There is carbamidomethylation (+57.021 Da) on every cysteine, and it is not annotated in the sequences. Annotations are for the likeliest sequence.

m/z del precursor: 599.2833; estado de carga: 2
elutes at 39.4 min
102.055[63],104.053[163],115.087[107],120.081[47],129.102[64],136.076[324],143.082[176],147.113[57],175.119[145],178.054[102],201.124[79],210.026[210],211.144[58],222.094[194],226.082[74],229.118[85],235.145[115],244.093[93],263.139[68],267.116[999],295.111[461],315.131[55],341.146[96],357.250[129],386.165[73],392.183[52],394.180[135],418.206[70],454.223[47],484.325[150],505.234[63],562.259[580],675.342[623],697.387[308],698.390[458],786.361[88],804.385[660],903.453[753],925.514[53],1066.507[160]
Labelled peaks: 175.119 (y1 +R), 418.206 (y3 +NE), 505.234 (y4 +S), 562.259 (y5 +G), 675.342 (y6 +L), 804.385 (y7 +E), 903.453 (y8 +V), 295.111 (b2 +MY), 394.180 (b3 +V), 267.116 (a2), 201.124 (VE-CO internal), 226.082 (NE-H2O internal), 229.118 (VE internal), 235.145 (YV-CO internal), 244.093 (NE internal), 263.139 (YV internal), 392.183 (YVE internal), 102.055 (imm E), 104.053 (imm M), 136.076 (imm Y)
Possible peptides:
1) MYVELGSNER: confident, 99%
PTMs: none; Monoisotopic mass: 1196.5496 Da; Precursor mass error: +2.1 ppm; Explained intensity: 68%; Cleavages seen: 7 of 9; Precursor neutral mass: 1196.552 Da

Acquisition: The peptides come from proteins digested with trypsin. Instrument = Q Exactive; fragmentation = HCD.